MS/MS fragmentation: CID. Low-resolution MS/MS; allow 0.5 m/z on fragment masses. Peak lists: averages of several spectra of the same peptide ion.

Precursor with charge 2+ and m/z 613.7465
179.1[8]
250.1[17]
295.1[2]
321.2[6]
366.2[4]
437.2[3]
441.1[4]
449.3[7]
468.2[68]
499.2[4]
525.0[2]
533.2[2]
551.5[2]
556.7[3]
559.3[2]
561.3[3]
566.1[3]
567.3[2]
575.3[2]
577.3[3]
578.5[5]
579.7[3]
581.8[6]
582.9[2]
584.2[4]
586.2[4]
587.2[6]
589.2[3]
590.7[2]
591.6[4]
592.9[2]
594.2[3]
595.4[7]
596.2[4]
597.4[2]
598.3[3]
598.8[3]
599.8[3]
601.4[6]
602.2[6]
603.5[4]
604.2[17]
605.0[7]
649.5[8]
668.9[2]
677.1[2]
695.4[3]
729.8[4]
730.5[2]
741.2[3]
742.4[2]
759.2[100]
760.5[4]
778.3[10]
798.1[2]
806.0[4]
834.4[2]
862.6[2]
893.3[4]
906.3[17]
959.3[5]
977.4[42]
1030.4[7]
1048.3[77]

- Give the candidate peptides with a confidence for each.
  * YGLDYM(ox)FAAC(cam), probability 99%

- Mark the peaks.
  {"y1": 179.1, "y2": 250.1, "y3": 321.2, "y4": 468.2, "y6": 778.3, "y7": 893.3, "b4": 449.3, "b6": 759.2, "b7": 906.3, "b8": 977.4, "b9": 1048.3, "b5-H2O": 594.2, "b6-H2O": 741.2, "b9-H2O": 1030.4}

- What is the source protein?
  Probable ketol-acid reductoisomerase, mitochondrial (ilv5, P78827), residues 314 to 323.